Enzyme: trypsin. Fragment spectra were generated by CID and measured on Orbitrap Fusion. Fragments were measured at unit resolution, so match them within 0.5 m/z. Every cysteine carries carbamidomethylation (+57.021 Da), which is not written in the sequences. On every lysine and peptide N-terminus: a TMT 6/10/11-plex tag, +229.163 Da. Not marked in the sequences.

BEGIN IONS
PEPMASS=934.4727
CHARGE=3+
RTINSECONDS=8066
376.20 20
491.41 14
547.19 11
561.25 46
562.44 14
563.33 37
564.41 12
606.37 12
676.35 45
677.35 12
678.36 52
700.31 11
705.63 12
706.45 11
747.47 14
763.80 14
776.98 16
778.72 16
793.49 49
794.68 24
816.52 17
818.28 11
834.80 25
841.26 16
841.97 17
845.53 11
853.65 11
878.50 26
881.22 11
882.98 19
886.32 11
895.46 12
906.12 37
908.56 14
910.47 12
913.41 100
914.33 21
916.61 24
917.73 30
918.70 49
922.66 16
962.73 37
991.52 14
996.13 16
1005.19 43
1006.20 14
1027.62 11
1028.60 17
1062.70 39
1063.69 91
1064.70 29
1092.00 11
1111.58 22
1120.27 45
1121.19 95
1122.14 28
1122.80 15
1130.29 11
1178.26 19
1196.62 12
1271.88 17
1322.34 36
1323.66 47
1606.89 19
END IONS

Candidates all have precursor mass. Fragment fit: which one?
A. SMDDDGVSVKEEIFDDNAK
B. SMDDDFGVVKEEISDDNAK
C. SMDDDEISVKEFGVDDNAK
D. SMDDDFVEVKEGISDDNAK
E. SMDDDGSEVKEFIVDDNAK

Option B.

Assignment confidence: firm
Peaks accounted for:
376.20 → y(1)
561.25 → y(3)
562.44 → y(3) isotope
563.33 → b(3)
564.41 → b(3) isotope
676.35 → y(4)
677.35 → y(4) isotope
678.36 → b(4)
747.47 → y(16)+++
776.98 → b(10)++
793.49 → b(5)
794.68 → b(5) isotope
853.65 → y(11)++
878.50 → y(6)
906.12 → b(12)++
962.73 → b(13)++
991.52 → y(7)
996.13 → y(14)-H2O++
1005.19 → y(14)++
1062.70 → y(15)++
1063.69 → b(15)++
1120.27 → y(16)++
1121.19 → b(16)++
1606.89 → y(10)